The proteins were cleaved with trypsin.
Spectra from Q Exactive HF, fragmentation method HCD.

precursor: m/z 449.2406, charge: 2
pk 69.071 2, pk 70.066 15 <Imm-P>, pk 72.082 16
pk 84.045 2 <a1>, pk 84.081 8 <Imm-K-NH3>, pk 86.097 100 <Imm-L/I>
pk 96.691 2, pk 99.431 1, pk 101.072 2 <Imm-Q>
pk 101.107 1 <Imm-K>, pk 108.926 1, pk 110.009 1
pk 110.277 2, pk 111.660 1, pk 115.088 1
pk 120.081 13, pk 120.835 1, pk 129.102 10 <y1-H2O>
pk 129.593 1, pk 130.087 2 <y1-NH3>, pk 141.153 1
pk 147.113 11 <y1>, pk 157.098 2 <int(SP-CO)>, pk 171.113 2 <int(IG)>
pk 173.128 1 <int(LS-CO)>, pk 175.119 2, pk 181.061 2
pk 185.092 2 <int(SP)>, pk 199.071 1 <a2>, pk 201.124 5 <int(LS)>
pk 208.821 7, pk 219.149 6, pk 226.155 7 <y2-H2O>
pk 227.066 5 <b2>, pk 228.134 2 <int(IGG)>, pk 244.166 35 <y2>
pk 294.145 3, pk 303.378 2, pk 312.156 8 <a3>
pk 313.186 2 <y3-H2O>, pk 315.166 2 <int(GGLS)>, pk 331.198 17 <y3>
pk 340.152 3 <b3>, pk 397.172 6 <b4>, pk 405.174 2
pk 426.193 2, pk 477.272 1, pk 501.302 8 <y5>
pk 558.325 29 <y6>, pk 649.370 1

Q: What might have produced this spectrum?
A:
* [Gln->pyro-Glu]-QDIGGLSPK (99%)

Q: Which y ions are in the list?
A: y1, y2, y3, y5 and y6.

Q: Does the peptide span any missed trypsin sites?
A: Missed sites: 0.

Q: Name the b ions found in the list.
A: b2, b3 and b4.

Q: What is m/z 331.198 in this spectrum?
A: The peak at m/z 331.198 is the ion y3, which here means the last 3 residues (SPK), charge 1+.